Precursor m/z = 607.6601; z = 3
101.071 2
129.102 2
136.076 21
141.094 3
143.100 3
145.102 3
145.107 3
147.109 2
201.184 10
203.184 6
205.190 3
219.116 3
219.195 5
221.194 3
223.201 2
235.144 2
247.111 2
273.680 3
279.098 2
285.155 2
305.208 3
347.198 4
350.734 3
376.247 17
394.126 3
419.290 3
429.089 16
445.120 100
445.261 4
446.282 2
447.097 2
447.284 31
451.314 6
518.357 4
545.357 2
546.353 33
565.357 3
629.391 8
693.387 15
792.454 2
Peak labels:
- 451.31: y1+ +K(+304.21)
- 565.36: y2+ +N
- 376.25: b1+ +(+304.21)-A
- 447.28: b2+ +A
- 546.35: b3+ +V
- 693.39: b4+ +M(+15.99)
- 792.45: b5+ +V
- 629.39: b4-CH4SO+
- 419.29: a2+
- 518.36: a3+
- 394.13: int. YDD
- 136.08: imm Y
- 305.21: whole tag
Peptide candidates: {"(+304.21)-AAVM(+15.99)VYDDANK(+304.21)": 0.99}
Molecular formula: C65[13C]14H129N19[15N]2O25S
Calculated mass: 1819.9600 Da
Backbone bonds with an ion: 7 of 10
Source protein: ENAH, actin regulator (Enah, A0A8I6GMP8)
Protein positions: 11-21
Precursor neutral mass: 1819.958 Da
Stretches of unproven order: Y6-A9

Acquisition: Derived from Rattus rattus. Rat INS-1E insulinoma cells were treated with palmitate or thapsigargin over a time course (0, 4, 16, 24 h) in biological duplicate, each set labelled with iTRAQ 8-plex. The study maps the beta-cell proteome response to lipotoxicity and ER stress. Recorded for this sample: material: INS-1E insulinoma cells; strain: INS-1E. Proteins were subjected to digestion with trypsin. The measurements used LTQ Orbitrap Velos as the mass spectrometer and HCD for fragmentation.